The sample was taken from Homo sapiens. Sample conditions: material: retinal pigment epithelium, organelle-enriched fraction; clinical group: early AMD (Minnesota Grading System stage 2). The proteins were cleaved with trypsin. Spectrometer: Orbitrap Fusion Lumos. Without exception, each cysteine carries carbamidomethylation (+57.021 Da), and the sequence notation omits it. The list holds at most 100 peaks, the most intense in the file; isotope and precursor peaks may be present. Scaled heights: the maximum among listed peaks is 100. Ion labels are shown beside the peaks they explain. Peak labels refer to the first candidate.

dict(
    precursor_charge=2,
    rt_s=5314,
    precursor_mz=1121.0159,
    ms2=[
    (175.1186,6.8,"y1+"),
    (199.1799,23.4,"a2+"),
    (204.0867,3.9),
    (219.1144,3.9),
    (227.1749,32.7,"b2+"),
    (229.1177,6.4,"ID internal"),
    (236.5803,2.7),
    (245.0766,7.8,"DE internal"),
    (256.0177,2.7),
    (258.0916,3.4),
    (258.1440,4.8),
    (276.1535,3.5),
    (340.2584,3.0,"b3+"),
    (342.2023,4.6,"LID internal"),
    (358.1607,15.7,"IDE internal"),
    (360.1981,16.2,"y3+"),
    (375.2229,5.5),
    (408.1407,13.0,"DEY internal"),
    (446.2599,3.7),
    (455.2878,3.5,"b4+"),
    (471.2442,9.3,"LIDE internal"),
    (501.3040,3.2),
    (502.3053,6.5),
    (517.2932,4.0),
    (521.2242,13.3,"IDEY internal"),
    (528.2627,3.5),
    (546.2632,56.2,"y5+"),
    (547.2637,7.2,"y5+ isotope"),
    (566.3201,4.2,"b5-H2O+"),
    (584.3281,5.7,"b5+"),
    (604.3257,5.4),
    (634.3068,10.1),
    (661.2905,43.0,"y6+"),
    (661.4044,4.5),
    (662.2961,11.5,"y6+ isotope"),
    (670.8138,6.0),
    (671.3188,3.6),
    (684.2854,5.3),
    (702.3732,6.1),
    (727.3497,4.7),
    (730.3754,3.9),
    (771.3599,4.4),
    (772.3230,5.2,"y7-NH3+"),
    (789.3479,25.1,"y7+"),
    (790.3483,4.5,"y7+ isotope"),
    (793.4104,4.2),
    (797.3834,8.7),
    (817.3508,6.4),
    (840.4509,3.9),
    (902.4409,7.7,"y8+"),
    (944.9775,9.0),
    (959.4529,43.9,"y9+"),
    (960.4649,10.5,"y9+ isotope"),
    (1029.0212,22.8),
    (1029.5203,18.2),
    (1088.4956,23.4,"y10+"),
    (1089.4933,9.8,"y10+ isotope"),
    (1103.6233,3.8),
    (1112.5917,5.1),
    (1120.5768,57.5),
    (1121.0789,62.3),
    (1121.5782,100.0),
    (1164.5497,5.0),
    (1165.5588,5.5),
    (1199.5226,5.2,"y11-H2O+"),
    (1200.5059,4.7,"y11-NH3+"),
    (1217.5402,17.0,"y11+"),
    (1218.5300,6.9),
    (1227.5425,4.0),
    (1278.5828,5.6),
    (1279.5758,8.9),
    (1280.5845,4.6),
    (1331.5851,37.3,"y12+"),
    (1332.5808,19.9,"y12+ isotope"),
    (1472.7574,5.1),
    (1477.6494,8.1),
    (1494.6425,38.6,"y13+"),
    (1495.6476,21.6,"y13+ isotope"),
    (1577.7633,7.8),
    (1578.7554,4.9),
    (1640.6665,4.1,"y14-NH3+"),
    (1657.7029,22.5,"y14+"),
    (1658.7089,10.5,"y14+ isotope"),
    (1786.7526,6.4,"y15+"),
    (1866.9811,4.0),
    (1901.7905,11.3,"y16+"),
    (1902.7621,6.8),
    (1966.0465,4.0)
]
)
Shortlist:
1. LLIDEYYNEEGLQN(+0.98)GEGQR, firm, 99%
Modified residues: deamidation on N14; Chemical formula: C96H145N25O37; Theoretical neutral mass: 2240.0233 Da; Precursor mass error: -2.7 ppm; Bond coverage: 15 of 18; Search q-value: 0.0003; Organism: Homo sapiens; Observed mass: 2240.017 Da; Order taken from the database: G15-E16, G17-Q18